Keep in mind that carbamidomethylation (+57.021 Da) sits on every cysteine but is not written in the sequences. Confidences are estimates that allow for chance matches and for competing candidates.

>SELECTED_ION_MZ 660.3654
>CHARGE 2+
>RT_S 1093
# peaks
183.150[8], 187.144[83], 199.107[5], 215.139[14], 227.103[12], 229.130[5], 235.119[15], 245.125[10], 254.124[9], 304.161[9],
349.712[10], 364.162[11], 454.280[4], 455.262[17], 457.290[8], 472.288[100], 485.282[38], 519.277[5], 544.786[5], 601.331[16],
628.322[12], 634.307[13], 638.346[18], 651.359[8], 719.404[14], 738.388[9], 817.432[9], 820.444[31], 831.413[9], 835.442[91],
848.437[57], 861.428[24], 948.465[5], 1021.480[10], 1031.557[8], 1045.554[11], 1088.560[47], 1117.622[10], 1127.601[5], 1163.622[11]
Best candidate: TIGGRPHEPLSR, 0.90
Modifications: none
Elemental formula: C56H94N20O17
Precursor mass error: +4.3 ppm
Share of listed intensity explained: 77%
Protein: Sperm-tail PG-rich repeat (LMXM_34_0430, E9B5S9)
Protein positions: 484-495
Taxon: Leishmania mexicana
Measured neutral mass: 1318.716 Da
Fragment matches:
- 187.144: a2
- 199.107: internal-EP-CO
- 215.139: b2
- 227.103: internal-EP
- 235.119: internal-PH
- 245.125: y2-NH3
- 364.162: internal-PHE
- 454.280: y4-H2O
- 455.262: y4-NH3
- 457.290: a5
- 472.288: y4
- 485.282: b5
- 544.786: y10-NH3^2+
- 601.331: y5
- 651.359: precursor-H2O^2+
- 738.388: y6
- 817.432: y7-H2O
- 820.444: a8
- 831.413: b8-NH3
- 835.442: y7
- 848.437: b8
- 1088.560: y10-NH3
- 1127.601: b11-H2O

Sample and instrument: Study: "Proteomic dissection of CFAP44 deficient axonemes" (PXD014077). Taxon: Leishmania mexicana MHOM/GT/2001/U1103. Experimental condition: strain: MHOM/GT/2001/U1103 Cas9 T7; material: flagellar skeletons (axonemes) of promastigotes; genotype: parental (Cas9 T7); extract: detergent- and salt-insoluble flagellar skeleton fraction. The enzyme used for digestion was trypsin. Instrument: Q Exactive (fragmentation by HCD).